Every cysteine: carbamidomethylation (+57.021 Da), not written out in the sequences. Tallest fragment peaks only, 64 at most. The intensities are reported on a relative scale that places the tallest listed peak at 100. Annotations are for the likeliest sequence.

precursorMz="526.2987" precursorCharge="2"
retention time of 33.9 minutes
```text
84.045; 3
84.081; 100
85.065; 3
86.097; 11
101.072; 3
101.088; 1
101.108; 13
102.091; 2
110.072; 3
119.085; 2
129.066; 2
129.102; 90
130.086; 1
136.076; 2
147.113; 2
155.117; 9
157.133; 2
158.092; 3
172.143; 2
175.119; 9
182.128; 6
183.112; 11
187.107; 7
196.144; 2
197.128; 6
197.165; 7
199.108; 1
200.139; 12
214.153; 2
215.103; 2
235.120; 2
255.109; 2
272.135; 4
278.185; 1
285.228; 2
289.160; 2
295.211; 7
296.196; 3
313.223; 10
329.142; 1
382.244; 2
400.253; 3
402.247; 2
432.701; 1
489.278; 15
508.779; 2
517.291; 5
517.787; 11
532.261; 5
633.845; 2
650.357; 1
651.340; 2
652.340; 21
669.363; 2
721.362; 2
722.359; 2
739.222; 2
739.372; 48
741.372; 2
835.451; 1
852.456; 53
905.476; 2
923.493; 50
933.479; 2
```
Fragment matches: 175.119 -> y1 | 289.160 -> y2 | 402.247 -> y3 | 489.278 -> y4 | 652.340 -> y5 | 739.372 -> y6 | 852.456 -> y7 | 923.493 -> y8 | 200.139 -> b2 | 313.223 -> b3 | 400.253 -> b4 | 158.092 -> y1-NH3 | 272.135 -> y2-NH3 | 721.362 -> y6-H2O | 905.476 -> y8-H2O | 182.128 -> b2-H2O | 183.112 -> b2-NH3 | 295.211 -> b3-H2O | 296.196 -> b3-NH3 | 382.244 -> b4-H2O | 101.108 -> a1 | 172.143 -> a2 | 285.228 -> a3 | 517.291 -> precursor-H2O++ | 517.787 -> precursor-NH3++ | 84.081 -> imm. K-NH3 | 86.097 -> imm. L/I | 136.076 -> imm. Y
First choice: KALSYSINR
Certainty: near certain, 99%
Competing matches: none in contention
Matched intensity: 69%
Backbone bonds with an ion: 8 of 8
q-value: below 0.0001
Protein match: Oligopeptide ABC transporter (Binding lipoprotein) (BATR1942_03350, A0ABM5LUU7)
Protein's organism: Bacillus atrophaeus
Neutral mass: 1050.583 Da
Order taken from the database: none

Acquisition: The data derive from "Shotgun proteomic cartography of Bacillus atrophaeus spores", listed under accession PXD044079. The sample analysed here came from Bacillus atrophaeus ATCC 9372. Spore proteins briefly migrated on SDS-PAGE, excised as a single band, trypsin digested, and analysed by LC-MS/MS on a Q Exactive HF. Recorded for this sample: strain: ATCC 9372; material: spores; extract: SDS-PAGE single band, trypsin digest. Digestion enzyme: trypsin. MS instrument: Q Exactive HF.